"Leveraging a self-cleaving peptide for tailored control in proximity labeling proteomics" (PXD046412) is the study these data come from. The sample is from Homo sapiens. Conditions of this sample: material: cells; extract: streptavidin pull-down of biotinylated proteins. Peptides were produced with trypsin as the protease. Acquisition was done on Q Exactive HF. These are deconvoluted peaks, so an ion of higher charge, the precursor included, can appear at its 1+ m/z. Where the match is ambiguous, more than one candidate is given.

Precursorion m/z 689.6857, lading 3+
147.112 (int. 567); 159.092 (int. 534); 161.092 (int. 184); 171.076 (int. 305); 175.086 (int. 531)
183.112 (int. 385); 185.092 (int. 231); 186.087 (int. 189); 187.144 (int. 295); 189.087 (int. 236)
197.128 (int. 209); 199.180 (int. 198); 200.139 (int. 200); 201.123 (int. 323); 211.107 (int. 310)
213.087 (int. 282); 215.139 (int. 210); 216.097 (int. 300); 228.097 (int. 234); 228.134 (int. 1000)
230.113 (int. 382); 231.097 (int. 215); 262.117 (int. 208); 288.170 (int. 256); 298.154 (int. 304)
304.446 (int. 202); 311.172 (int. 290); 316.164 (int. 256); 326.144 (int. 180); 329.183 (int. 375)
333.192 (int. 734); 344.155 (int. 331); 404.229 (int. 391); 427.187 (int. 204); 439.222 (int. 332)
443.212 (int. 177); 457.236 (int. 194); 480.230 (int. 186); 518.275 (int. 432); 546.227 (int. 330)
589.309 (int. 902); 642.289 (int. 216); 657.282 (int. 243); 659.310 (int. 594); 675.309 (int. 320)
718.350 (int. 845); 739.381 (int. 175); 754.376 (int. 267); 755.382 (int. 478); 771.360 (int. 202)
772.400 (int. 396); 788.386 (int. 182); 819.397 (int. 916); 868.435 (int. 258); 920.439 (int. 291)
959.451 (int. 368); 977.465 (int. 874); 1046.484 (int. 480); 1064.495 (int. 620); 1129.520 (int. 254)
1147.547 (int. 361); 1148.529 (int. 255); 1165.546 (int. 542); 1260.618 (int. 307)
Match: not identified
Precursor neutral mass: 2066.035 Da